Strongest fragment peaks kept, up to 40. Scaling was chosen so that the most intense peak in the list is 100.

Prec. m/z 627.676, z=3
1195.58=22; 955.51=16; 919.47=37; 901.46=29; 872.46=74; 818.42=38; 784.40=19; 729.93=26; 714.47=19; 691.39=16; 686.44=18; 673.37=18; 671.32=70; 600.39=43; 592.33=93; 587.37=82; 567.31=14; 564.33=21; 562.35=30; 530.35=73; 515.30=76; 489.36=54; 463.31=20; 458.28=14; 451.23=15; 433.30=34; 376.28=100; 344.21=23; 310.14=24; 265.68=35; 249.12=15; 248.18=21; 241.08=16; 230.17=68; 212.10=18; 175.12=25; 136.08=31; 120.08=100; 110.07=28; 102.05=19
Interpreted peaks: 376.28 y1 +K(tmt) | 433.30 y2 +G | 530.35 y3 +P | 265.68 y3 2+ | 587.37 y4 +G | 686.44 y5 +V | 592.33 b4 | 818.42 b6 +PE | 919.47 b7 +T | 1195.58 b9 +FE | 901.46 b7-H2O | 564.33 a4 | 212.10 int. GPG | 249.12 int. TF | 102.05 imm. E | 120.08 imm. F | 230.17 intact tag
Top candidate: (tmt)-GTGFPETFEVGPGK(tmt) (prob. 0.99)
Mods: a TMT 6/10/11-plex tag on the N-terminus and a TMT 6/10/11-plex tag on K14; Molecular formula: C81[13C]8H135N17[15N]2O25; Calculated monoisotopic mass: 1880.0086 Da; Matched intensity: 54%; Bond coverage: 8 of 13; Protein match: Malonyl-CoA:ACP transacylase (MAT) domain-containing protein (MCAT, A0ABI7ZQP1); Position in protein: 339-352; Protein's organism: Felis catus; Precursor neutral mass: 1880.006 Da

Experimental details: The sample was taken from Felis catus. Proteins were proteolysed with trypsin. The spectra were recorded on Orbitrap Fusion Lumos.